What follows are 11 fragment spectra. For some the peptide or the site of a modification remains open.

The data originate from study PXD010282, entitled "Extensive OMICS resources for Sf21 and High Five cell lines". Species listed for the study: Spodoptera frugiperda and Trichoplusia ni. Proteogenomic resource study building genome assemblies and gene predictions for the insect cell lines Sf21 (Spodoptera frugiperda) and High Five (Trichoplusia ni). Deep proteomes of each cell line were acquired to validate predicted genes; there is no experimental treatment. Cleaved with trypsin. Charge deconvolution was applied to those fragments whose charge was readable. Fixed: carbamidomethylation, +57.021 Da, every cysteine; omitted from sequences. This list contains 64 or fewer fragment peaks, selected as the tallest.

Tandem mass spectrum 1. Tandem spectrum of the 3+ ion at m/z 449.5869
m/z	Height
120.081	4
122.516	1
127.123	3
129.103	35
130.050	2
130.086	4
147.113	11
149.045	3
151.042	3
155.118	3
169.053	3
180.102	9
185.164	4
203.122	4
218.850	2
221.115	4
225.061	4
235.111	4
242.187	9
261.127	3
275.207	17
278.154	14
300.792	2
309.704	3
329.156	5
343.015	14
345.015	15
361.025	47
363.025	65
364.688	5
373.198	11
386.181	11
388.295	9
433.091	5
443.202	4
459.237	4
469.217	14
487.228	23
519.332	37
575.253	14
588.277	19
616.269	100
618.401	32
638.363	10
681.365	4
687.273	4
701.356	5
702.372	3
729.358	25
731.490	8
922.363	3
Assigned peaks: y(1) 147.11 | y(2) 275.21 | y(3) 388.30 | y(4) 519.33 | y(5) 618.40 | y(5)++ 309.70 | y(6) 731.49 | b(3) 329.16 | b(4) 386.18 | b(5) 487.23 | b(6) 616.27 | b(7) 729.36 | y(1)-H2O 129.10 | y(1)-NH3 130.09 | b(5)-H2O 469.22 | b(5)-H2O++ 235.11 | a(6) 588.28 | a(7) 701.36 | internal-LK 242.19
Possible peptides:
* RGDGTEIVMLKK, probability 99%
Modifications: none | Precursor mass error: +0.1 ppm | Share of listed intensity explained: 57% | Backbone bonds with an ion: 9 of 11 | Order not fixed by the main ion series: R1-D3

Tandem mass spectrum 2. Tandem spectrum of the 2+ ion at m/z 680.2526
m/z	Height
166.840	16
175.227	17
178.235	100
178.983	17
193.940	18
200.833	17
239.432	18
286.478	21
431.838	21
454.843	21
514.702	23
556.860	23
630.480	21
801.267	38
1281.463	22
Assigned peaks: y(6) 801.27
Possible peptides:
* TDNDLGM[Oxidation]DM[Oxidation]CR, probability 60%

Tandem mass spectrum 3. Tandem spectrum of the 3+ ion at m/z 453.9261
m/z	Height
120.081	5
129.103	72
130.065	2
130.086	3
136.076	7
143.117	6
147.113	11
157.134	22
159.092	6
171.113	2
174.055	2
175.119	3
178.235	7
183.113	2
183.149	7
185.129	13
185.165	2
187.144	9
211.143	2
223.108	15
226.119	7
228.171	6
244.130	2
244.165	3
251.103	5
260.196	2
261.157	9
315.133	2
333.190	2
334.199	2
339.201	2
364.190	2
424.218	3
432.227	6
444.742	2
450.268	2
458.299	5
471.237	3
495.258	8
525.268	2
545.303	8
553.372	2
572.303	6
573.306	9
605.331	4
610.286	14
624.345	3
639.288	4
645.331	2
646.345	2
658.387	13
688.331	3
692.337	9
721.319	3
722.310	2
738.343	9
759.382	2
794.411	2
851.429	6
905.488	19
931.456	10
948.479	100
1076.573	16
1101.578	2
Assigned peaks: y(1) 147.11 | y(2) 261.16 | y(3) 424.22 | y(4) 495.26 | y(5) 610.29 | y(6) 738.34 | y(7) 851.43 | y(8) 948.48 | y(9) 1076.57 | b(2) 185.13 | y(1)-H2O 129.10 | y(1)-NH3 130.09 | y(2)-NH3 244.13 | y(6)-NH3 721.32 | y(8)-NH3 931.46 | a(2) 157.13 | internal-AV-CO 143.12 | internal-AV 171.11 | internal-PL-CO 183.15 | internal-PL 211.14 | internal-VK 228.17 | internal-QDA 315.13 | internal-PLQ 339.20 | internal-PLQDA 525.27 | internal-PLQDAY 688.33 | Y immonium 136.08
Possible peptides:
* LAVKPLQDAYNK, probability 99%
Modifications: none | Precursor mass error: +0.5 ppm | Share of listed intensity explained: 65% | Backbone bonds with an ion: 10 of 11 | Order not fixed by the main ion series: L1-A2

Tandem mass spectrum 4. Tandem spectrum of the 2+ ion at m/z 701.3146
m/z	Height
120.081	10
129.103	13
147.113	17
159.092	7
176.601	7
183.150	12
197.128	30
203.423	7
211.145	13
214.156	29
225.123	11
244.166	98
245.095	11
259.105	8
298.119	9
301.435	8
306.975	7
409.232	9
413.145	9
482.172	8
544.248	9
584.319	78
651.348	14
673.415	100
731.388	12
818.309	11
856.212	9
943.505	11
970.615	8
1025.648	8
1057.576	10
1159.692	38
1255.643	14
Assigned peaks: y(1) 147.11 | y(2) 244.17 | y(5) 584.32 | y(6) 731.39 | b(2) 298.12 | b(3) 413.15 | b(7) 818.31 | y(1)-H2O 129.10 | y(10)-NH3++ 544.25 | b(4)-H2O 482.17 | internal-SGN 259.11 | F immonium 120.08 | W immonium 159.09
Possible peptides:
* [Gln->pyro-Glu]-QWDSGNFPGWPK, probability 99%
Modifications: cyclisation to pyroglutamate on the N-terminus | Precursor mass error: -0.2 ppm | Share of listed intensity explained: 45% | Backbone bonds with an ion: 6 of 11 | Order not fixed by the main ion series: Q1-W2, S4-N6, P8-W10

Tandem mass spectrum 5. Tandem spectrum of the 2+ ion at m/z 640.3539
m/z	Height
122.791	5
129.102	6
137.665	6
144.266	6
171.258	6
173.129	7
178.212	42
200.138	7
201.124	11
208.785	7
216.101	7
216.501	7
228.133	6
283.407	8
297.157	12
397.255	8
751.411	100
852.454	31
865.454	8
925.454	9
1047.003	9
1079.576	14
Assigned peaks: y(3) 397.26 | y(6) 751.41 | y(7) 852.45 | y(9) 1079.58 | b(2) 201.12 | y(1)-H2O 129.10 | b(3)-H2O 297.16 | b(8)-H2O 865.45 | a(2) 173.13 | internal-NL-CO 200.14 | internal-NL 228.13
Possible peptides:
* VTNLTPQEIHK, probability 90%
Modifications: none | Precursor mass error: +0.0 ppm | Share of listed intensity explained: 65% | Backbone bonds with an ion: 4 of 10 | Order not fixed by the main ion series: V1-T2, N3-L4, P6-E8, I9-K11

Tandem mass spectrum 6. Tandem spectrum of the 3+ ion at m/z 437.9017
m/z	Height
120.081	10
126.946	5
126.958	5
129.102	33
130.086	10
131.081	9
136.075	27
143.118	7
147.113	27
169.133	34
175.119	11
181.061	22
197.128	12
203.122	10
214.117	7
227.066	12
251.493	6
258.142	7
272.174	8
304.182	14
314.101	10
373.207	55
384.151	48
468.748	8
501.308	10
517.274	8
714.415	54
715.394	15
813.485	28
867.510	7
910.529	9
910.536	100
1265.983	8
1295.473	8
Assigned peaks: y(1) 147.11 | y(3) 373.21 | y(4) 501.31 | y(6) 714.42 | y(7) 813.49 | y(8) 910.54 | y(1)-H2O 129.10 | y(1)-NH3 130.09 | y(2)-H2O 258.14 | b(2)-NH3 227.07 | b(3)-NH3 314.10 | b(4)-H2O 384.15 | internal-PV-CO 169.13 | internal-PV 197.13 | internal-VN 214.12
Possible peptides:
* QDSAPVNVKPEK, probability 99%
Modifications: none | Precursor mass error: +0.2 ppm | Share of listed intensity explained: 69% | Backbone bonds with an ion: 6 of 11 | Order not fixed by the main ion series: Q1-A4, N7-V8, P10-E11

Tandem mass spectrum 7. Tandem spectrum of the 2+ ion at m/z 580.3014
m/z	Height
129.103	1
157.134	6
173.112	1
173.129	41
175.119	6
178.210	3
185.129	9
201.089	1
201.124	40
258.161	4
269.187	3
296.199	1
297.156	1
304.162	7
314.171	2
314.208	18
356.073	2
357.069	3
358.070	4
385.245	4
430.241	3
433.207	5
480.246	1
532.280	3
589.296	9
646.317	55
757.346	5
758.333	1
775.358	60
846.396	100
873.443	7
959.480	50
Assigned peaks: y(1) 175.12 | y(2) 304.16 | y(3) 433.21 | y(5) 589.30 | y(6) 646.32 | y(7) 775.36 | y(8) 846.40 | y(9) 959.48 | y(9)++ 480.25 | b(2) 201.12 | b(3) 314.21 | b(4) 385.25 | y(7)-H2O 757.35 | y(7)-NH3 758.33 | b(3)-H2O 296.20 | a(2) 173.13 | internal-LA-CO 157.13 | internal-LA 185.13 | internal-AE 201.09 | internal-LAE 314.17
Possible peptides:
* SLLAEGGVEER, probability 99%
Modifications: none | Precursor mass error: +0.2 ppm | Share of listed intensity explained: 92% | Backbone bonds with an ion: 8 of 10 | Order not fixed by the main ion series: S1-L2, G7-V8

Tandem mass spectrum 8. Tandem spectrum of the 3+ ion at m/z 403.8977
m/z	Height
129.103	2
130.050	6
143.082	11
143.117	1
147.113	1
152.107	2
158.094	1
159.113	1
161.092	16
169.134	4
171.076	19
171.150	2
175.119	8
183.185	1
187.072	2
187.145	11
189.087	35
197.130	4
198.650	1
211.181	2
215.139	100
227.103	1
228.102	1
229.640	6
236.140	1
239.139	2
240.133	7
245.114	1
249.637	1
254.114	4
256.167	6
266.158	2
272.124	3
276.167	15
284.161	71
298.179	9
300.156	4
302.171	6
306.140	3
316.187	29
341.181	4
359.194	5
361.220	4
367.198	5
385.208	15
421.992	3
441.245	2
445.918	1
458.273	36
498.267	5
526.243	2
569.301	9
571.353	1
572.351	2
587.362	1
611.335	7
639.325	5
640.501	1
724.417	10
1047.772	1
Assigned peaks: y(1) 175.12 | y(3) 361.22 | y(4) 458.27 | y(4)++ 229.64 | y(5) 571.35 | b(2) 266.16 | b(4) 526.24 | b(5) 639.33 | y(1)-NH3 158.09 | y(4)-NH3 441.25 | a(5) 611.34
Possible peptides:
* HKMELLPSVR, probability 90%
Modifications: none | Precursor mass error: +1.1 ppm | Share of listed intensity explained: 14% | Backbone bonds with an ion: 6 of 9 | Order not fixed by the main ion series: H1-K2, M3-E4, S8-V9

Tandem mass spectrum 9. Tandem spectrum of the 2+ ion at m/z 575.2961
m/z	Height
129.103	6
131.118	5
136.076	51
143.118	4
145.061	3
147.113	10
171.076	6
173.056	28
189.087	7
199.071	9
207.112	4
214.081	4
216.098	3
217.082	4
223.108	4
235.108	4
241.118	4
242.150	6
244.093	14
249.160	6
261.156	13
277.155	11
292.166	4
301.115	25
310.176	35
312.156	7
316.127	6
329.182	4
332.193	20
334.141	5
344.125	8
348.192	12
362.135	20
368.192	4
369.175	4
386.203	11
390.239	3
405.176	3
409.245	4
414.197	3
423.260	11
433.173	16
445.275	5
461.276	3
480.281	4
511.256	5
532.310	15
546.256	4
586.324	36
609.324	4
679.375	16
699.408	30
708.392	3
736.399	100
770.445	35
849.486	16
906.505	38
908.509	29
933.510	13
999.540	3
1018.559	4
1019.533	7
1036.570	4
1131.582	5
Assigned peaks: y(1) 147.11 | y(3) 261.16 | y(4) 332.19 | y(5) 445.28 | y(6) 532.31 | y(7) 679.38 | y(8) 736.40 | y(9) 849.49 | y(10) 906.51 | b(2) 173.06 | b(3) 244.09 | b(4) 301.12 | b(5) 414.20 | y(1)-H2O 129.10 | a(2) 145.06 | a(3) 216.10 | a(5) 386.20 | internal-AGL 242.15 | internal-SIAG 329.18 | internal-FSI 348.19
Possible peptides:
* DGAGLGFSIAGGK, probability 99%
Modifications: none | Precursor mass error: -4.3 ppm | Share of listed intensity explained: 44% | Backbone bonds with an ion: 10 of 12 | Order not fixed by the main ion series: D1-G2

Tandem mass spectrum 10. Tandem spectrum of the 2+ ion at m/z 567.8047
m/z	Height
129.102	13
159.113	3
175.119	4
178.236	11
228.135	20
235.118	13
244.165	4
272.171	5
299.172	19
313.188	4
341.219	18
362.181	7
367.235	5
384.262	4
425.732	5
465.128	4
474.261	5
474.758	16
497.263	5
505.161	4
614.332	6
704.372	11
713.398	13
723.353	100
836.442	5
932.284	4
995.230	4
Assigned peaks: y(1) 175.12 | y(5) 497.26 | y(7) 723.35 | y(7)++ 362.18 | y(8) 836.44 | b(3) 228.14 | b(4) 299.17 | a(2) 129.10
Possible peptides:
* GVAALPEGGAHR, probability 90%
Modifications: none | Precursor mass error: +0.6 ppm | Share of listed intensity explained: 56% | Backbone bonds with an ion: 5 of 11 | Order not fixed by the main ion series: G1-A3, P6-E7, G8-H11

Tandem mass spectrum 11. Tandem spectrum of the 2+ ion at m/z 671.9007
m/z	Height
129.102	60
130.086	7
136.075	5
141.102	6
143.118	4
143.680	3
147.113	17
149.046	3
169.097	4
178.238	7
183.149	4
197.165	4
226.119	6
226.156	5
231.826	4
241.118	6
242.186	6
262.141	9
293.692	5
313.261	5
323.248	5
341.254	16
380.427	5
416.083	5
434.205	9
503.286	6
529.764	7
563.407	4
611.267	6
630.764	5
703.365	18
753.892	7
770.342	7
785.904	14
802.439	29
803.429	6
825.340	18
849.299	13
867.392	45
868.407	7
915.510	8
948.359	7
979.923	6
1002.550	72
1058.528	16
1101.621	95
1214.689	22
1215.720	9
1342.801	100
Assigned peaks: y(1) 147.11 | y(2) 262.14 | y(4) 503.29 | y(6) 703.37 | y(7) 802.44 | y(8) 915.51 | y(9) 1002.55 | y(10) 1101.62 | y(11) 1214.69 | b(2) 242.19 | b(3) 341.25 | y(1)-H2O 129.10 | y(1)-NH3 130.09 | b(3)-H2O 323.25 | a(3) 313.26 | precursor 1342.80
Possible peptides:
* KLVSIVAEQLDK, probability 99%
Modifications: none | Precursor mass error: +0.1 ppm | Share of listed intensity explained: 64% | Backbone bonds with an ion: 9 of 11 | Order not fixed by the main ion series: A7-E8, Q9-L10